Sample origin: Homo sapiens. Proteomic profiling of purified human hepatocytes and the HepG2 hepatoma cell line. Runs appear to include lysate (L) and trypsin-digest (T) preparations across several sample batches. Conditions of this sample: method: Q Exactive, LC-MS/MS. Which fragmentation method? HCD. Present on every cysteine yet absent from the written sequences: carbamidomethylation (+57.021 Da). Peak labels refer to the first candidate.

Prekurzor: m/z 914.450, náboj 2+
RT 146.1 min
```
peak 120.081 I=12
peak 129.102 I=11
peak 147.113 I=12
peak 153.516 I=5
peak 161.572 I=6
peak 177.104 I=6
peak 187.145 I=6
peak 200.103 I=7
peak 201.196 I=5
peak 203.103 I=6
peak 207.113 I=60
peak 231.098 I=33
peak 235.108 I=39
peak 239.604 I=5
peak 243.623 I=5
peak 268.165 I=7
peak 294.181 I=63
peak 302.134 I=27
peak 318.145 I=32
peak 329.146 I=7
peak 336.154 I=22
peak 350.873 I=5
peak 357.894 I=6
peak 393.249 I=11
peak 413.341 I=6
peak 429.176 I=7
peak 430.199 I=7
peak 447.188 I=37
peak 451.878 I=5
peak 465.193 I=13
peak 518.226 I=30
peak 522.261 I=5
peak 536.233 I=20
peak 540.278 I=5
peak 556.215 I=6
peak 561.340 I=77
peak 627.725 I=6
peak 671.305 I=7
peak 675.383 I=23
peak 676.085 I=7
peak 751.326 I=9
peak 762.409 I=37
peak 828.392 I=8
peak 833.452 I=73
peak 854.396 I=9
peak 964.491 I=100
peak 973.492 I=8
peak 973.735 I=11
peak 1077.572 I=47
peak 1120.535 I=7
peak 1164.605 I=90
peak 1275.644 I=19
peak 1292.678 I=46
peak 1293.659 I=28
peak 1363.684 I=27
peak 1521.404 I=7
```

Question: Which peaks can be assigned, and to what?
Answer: 147.11: y1, 294.18: y2, 393.25: y3, 561.34: y5, 675.38: y6, 762.41: y7, 833.45: y8, 964.49: y9, 1077.57: y10, 1164.61: y11, 1292.68: y12, 1363.68: y13, 235.11: b2, 336.15: b3, 465.19: b4, 536.23: b5, 751.33: b7, 129.10: y1-H2O, 1275.64: y12-NH3, 318.15: b3-H2O, 447.19: b4-H2O, 518.23: b5-H2O, 207.11: a2, 200.10: AQ internal, 203.10: TE-CO internal, 231.10: TE internal, 268.17: PAV internal, 302.13: TEA internal, 329.15: EAQ internal, 120.08: immonium F

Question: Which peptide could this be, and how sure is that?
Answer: SFTEAQSLMASNPAVFK
Match confidence: confident, 99%
Other possibilities: none

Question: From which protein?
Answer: Urocanate hydratase (UROC1, Q96N76), residues 360 to 376.

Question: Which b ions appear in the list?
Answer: b2, b3, b4, b5 and b7.